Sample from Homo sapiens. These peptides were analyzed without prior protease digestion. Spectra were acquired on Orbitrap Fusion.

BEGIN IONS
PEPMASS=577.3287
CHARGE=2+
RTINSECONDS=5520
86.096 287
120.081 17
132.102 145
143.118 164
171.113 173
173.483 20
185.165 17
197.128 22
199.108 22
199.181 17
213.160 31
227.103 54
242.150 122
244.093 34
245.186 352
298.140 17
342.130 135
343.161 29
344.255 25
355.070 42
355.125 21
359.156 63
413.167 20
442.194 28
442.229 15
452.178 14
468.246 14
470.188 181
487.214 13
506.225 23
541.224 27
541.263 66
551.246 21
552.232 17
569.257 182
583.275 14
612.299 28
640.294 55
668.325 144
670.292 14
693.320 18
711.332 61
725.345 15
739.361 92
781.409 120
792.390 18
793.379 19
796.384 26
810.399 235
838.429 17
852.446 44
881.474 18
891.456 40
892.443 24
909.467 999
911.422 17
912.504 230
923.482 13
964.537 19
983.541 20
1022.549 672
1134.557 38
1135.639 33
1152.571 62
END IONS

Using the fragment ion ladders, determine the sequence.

In neutral form, the 2+ precursor at m/z 577.3287 has a mass of 1152.643 Da.

Series: y; read from: C-terminus; start: water plus a proton (19.018):
y1 132.102: +113.084 = L/I
y2 245.186: +113.084 = L/I
y3 344.255: +99.069 = V
y ion 912.504: +568.249 = an open gap
y ion 983.541: +71.037 = A
From the final y ion to the full peptide (MH+): 170.11 = possibly A + V, or G + L/I (order not shown)

b series, read from the N-terminus, beginning at a proton (1.007):
b2 171.113: +170.106 = possibly A + V, or G + L/I (order not shown)
b3 242.150: +71.037 = A
b5 468.246: +226.096 = possibly E + P (order not shown)
b6 583.275: +115.029 = D
b7 711.332: +128.057 = Q
b8 810.399: +99.067 = V
b9 909.467: +99.068 = V
b10 1022.549: +113.082 = L/I
From the final b ion to the whole peptide (MH+ minus water): 113.09 = L/I

Result: (170.106 Da)A(226.096 Da)DQVVLL, incomplete where a mass is shown. L = Leu or Ile.

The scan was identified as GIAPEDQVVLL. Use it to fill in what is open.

The gap of 170.106 is GI, calculated 170.106.
The gap of 226.096 is PE, calculated 226.095.
The peptide's calculated mass is 1152.639 Da.

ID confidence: 99%
Peak assignments: 132.102 y(1); 245.186 y(2); 344.255 y(3); 912.504 y(8); 983.541 y(9); 171.113 b(2); 242.150 b(3); 468.246 b(5); 583.275 b(6); 711.332 b(7); 810.399 b(8); 909.467 b(9); 1022.549 b(10); 693.320 b(7)-H2O; 792.390 b(8)-H2O; 793.379 b(8)-NH3; 891.456 b(9)-H2O; 892.443 b(9)-NH3; 143.118 a(2); 881.474 a(9); 185.165 int. VL-CO; 199.108 int. PE-CO; 213.160 int. VL; 227.103 int. PE; 244.093 int. DQ; 298.140 int. APE; 342.130 int. PED; 343.161 int. DQV; 413.167 int. APED; 442.229 int. DQVV; 470.188 int. PEDQ; 569.257 int. PEDQV; 668.325 int. PEDQVV; 86.096 Imm-L/I